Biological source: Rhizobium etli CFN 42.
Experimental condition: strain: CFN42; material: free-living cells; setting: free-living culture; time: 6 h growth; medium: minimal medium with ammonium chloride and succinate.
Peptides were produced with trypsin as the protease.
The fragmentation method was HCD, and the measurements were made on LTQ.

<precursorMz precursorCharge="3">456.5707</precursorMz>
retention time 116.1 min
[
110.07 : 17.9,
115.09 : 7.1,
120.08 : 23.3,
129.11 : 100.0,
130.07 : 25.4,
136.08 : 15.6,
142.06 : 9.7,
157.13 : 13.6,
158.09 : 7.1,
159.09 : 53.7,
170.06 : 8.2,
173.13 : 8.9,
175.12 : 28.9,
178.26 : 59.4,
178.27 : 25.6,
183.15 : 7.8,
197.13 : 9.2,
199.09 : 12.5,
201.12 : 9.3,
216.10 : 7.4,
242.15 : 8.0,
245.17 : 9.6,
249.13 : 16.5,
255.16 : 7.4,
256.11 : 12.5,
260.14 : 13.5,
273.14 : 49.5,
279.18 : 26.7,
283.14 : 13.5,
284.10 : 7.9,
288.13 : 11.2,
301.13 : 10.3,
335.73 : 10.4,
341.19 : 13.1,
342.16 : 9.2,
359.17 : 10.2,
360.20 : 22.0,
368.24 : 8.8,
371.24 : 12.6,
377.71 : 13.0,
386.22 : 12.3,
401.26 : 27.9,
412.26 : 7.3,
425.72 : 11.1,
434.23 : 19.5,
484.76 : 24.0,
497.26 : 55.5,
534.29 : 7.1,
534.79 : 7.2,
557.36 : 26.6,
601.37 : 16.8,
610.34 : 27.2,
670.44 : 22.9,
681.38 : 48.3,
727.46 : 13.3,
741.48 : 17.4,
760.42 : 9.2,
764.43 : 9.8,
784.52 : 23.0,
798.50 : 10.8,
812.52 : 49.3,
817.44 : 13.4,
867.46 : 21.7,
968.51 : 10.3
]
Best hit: NWVTWAIHANR
Estimated confidence: 99%
Molecular formula: C63H90N20O15 | Cleavages seen: 8 of 10 | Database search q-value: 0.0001 | Species: Rhizobium etli
What each peak is: 497.26 y4, 159.09 imm W, 273.14 a2, 681.38 y6, 175.12 y1, 610.34 y5, 484.76 y8++, 360.20 y3, 867.46 y7, 434.23 y7++, 110.07 imm H, 249.13 y4++, 341.19 y6++, 425.72 y7-NH3++, 301.13 b2, 968.51 y8, 359.17 internal TWA, 284.10 b2-NH3, 534.79 y9++ 13C, 158.09 y1-NH3, 534.29 y9++